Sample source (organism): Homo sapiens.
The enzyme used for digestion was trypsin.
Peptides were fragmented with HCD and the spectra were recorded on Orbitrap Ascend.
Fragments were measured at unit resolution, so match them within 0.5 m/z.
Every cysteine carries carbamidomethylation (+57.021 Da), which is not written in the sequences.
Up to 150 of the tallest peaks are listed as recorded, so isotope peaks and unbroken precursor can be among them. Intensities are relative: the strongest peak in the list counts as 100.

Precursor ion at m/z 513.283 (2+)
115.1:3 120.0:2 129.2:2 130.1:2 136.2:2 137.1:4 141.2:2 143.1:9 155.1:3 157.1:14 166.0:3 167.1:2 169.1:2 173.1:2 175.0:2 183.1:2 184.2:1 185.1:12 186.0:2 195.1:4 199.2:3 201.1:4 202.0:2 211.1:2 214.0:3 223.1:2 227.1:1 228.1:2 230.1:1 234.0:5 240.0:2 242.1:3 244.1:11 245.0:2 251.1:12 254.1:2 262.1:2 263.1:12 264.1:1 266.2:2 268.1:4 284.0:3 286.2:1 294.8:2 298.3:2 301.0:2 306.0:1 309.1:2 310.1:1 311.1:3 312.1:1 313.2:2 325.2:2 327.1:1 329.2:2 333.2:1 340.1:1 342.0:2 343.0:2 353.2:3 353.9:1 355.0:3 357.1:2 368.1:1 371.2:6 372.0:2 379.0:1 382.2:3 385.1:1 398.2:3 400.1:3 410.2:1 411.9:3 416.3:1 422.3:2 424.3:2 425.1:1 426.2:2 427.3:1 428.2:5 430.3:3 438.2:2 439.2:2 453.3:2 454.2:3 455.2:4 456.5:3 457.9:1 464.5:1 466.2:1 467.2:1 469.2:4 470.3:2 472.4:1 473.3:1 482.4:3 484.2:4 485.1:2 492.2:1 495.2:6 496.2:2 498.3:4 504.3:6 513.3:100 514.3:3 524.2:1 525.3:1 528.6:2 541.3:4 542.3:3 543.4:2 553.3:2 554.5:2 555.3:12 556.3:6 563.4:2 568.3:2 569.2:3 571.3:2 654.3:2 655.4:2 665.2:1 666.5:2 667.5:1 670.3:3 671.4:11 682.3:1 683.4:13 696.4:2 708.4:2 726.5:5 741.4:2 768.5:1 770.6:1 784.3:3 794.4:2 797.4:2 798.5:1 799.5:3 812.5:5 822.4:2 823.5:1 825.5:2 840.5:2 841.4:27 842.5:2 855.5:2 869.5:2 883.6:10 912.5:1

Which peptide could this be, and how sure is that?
{"AAAEQAISVR[+10.0083]": "very strong"}

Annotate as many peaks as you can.
115.1,a(2)
143.1,b(2)
185.1,y(1)
214.0,b(3)
266.2,y(2)-H2O
284.0,y(2)
325.2,b(4)-H2O
353.2,y(3)-H2O
371.2,y(3)
372.0,y(3) isotope
453.3,b(5)-H2O
454.2,b(5)-NH3
484.2,y(4)
485.1,y(4) isotope
504.3,parent-H2O 2+
555.3,y(5)
556.3,y(5) isotope
683.4,y(6)
812.5,y(7)
841.4,b(9)
842.5,b(9) isotope
883.6,y(8)

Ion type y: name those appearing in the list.
y1, y2, y3, y4, y5, y6, y7 and y8.

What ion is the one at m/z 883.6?
The signal at m/z 883.6 is annotated y(8): the last 8 residues (AEQAISVR), charge 1+.

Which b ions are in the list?
b2, b3 and b9.

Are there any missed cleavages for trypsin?
None present.